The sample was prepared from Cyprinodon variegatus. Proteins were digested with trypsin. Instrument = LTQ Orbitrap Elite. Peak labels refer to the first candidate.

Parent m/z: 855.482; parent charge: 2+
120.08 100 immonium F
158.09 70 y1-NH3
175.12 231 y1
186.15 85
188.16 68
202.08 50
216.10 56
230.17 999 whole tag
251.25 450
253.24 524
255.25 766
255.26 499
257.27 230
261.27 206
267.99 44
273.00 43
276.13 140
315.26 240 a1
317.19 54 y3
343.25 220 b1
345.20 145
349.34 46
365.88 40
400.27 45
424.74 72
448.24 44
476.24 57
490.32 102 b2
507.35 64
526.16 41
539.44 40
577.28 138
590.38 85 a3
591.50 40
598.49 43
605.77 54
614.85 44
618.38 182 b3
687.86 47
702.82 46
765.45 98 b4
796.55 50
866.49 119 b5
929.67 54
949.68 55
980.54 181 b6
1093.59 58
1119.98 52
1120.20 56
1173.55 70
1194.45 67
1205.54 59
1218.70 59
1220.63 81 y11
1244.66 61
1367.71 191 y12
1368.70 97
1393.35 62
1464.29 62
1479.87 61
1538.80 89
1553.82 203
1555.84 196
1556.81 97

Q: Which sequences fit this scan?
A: [TMT6plex]-IFQFTNIVSNAAR (almost certain)